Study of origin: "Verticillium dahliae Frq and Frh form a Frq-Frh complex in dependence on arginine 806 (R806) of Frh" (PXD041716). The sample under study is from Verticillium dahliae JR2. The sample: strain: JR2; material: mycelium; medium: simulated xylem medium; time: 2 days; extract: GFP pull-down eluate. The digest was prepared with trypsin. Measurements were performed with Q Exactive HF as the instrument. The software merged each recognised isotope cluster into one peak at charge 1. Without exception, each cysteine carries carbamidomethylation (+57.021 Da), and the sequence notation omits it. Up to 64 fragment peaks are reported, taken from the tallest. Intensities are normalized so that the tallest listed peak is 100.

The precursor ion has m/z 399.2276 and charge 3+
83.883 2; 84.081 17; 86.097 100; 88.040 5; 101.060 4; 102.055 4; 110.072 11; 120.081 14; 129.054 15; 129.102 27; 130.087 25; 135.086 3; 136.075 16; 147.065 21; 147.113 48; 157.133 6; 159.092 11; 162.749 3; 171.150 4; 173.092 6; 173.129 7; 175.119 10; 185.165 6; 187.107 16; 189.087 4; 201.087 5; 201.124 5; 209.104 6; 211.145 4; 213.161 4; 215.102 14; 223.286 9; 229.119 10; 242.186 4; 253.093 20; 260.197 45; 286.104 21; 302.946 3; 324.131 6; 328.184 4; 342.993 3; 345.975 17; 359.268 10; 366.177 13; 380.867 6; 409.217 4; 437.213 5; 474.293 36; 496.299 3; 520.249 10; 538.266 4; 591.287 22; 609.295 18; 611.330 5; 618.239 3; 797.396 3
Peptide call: LDHATALDVLK 99%
Modified residues: none; Monoisotopic mass: 1194.6608 Da; Precursor error: +0.1 ppm; Cleavages seen: 9 of 10; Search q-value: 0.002; Termini: one end was not made by the enzyme; Order taken from the database: L1-D2
Fragment assignments:
83.883 2 "?"; 84.081 17 "imm K-NH3"; 86.097 100 "imm L/I"; 88.040 5 "imm D"; 101.060 4 "?"; 102.055 4 "?"; 110.072 11 "imm H"; 120.081 14 "?"; 129.054 15 "?"; 129.102 27 "y1-H2O"; 130.087 25 "y1-NH3"; 135.086 3 "?"; 136.075 16 "?"; 147.065 21 "?"; 147.113 48 "y1"; 157.133 6 "?"; 159.092 11 "?"; 162.749 3 "?"; 171.150 4 "?"; 173.092 6 "int AT"; 173.129 7 "?"; 175.119 10 "?"; 185.165 6 "int VL-CO"; 187.107 16 "int DV-CO"; 189.087 4 "?"; 201.087 5 "?"; 201.124 5 "a2"; 209.104 6 "int HA"; 211.145 4 "?"; 213.161 4 "int VL"; 215.102 14 "int DV"; 223.286 9 "?"; 229.119 10 "b2"; 242.186 4 "y2-H2O"; 253.093 20 "int DH"; 260.197 45 "y2"; 286.104 21 "?"; 302.946 3 "?"; 324.131 6 "int DHA"; 328.184 4 "int LDV"; 342.993 3 "?"; 345.975 17 "?"; 359.268 10 "y3"; 366.177 13 "b3"; 380.867 6 "?"; 409.217 4 "a4"; 437.213 5 "b4"; 474.293 36 "y4"; 496.299 3 "?"; 520.249 10 "b5-H2O"; 538.266 4 "b5"; 591.287 22 "b6-H2O"; 609.295 18 "b6"; 611.330 5 "?"; 618.239 3 "?"; 797.396 3 "?"